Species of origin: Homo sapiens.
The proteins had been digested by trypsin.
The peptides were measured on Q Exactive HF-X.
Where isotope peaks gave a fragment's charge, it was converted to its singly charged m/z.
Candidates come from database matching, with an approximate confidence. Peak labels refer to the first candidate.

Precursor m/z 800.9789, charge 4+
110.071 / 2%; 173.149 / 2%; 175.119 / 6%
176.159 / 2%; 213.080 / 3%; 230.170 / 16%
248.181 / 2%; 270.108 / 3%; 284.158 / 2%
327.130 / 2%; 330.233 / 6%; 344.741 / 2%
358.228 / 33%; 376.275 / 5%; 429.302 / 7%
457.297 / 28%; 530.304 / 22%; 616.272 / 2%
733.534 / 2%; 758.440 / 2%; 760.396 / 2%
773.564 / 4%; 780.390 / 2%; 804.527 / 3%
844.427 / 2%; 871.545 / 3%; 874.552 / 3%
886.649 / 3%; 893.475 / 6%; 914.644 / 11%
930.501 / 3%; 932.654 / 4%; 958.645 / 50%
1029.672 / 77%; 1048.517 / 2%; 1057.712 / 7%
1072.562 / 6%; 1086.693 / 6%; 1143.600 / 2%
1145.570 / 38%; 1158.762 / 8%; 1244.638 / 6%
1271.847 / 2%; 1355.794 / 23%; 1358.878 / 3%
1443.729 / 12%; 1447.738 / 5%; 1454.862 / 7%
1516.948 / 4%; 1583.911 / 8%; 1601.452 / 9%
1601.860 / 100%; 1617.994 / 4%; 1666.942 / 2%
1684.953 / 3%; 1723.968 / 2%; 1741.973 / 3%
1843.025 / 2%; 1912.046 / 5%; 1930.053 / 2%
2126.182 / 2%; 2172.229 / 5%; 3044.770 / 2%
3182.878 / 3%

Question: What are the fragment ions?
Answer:
376.275: y1
733.534: y2
958.645: y4
1057.712: y5
1158.762: y6
1271.847: y7
1358.878: y8
1516.948: y10
1617.994: y11
2172.229: y17
344.741: b2++
914.644: b4
1029.672: b5
1086.693: b6
1355.794: b9
1454.862: b10
1583.911: b11
1684.953: b12
1741.973: b13
1843.025: b14
1930.053: b15
1666.942: b12-H2O
1723.968: b13-H2O
1912.046: b15-H2O
2126.182: b17-H2O
773.564: a3
886.649: a4
270.108: int(N[+0.9840]GP)
327.130: int(N[+0.9840]GPG)
230.170: tag ion

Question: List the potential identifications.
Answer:
- [+229.1629]-TK[+229.1629]LLN[+0.9840]GPGDVETGTSITVPQK[+229.1629]K[+229.1629] [99%]